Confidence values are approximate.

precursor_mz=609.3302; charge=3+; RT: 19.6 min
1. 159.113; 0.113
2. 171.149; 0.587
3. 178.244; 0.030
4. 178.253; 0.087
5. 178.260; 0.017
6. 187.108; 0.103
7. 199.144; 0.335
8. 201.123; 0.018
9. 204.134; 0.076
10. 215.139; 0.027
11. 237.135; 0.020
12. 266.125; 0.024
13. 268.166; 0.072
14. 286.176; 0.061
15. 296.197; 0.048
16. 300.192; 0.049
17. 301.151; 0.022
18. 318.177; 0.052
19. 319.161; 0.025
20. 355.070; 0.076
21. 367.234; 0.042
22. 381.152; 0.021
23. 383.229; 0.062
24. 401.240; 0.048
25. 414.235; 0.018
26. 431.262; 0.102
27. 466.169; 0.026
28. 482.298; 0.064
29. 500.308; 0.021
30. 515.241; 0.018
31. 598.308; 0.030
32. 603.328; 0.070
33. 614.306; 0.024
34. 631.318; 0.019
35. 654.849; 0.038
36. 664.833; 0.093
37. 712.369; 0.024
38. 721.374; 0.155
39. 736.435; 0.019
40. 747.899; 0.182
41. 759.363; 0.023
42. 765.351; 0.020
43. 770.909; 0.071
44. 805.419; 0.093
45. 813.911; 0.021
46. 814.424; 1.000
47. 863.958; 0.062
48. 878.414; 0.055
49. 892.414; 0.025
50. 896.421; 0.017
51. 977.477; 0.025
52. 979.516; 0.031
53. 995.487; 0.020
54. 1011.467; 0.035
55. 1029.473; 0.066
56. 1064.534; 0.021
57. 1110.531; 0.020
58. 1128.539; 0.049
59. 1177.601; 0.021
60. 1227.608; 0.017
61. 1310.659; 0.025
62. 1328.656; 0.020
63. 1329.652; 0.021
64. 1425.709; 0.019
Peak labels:
y2 +GK	204.134
y3 +N	318.177
y4 +L	431.262
y7 +QDW(+31.99)	892.414
y8 +H	1029.473
y8^2	515.241
y9 +V	1128.539
y10 +V	1227.608
y10^2	614.306
y11 +T	1328.656
y11^2	664.833
y12^2 +L	721.374
y13^2 +V	770.909
y14^2 +S	814.424
y15^2 +V	863.958
b2 +VV	199.144
b3 +S	286.176
y2-NH3	187.108
y3-NH3	301.151
y4-NH3	414.235
y8-H2O	1011.467
y9-H2O	1110.531
y12-H2O^2	712.369
y14-H2O^2	805.419
b3-H2O	268.166
b4-H2O	367.234
a2	171.149
precursor-H2O^3	603.328
TV internal	201.123
LT internal	215.139
VH internal	237.135
HQ internal	266.125
SVL internal	300.192
HQD internal	381.152
SVLT internal	401.240
y11 13C	1329.652
Candidate: VVSVLTVVHQDW(+31.99)LNGK
P(correct): 0.90
Alternative assignments: n/a
Modifications: dioxidation on W12
Molecular formula: C82H132N22O25
Theoretical neutral mass: 1824.9734 Da
Precursor error: -2.5 ppm
Explained intensity: 75%
From protein: Immunoglobulin heavy constant gamma 2 (IGHG2, P01859)
Organism: Homo sapiens
Measured neutral mass: 1824.969 Da
Order not fixed by the main ion series: Q10-W12, G15-K16

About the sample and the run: Species: Homo sapiens. Digestion of the proteins employed trypsin. Mass spectrometer Orbitrap Fusion Lumos, fragmentation HCD.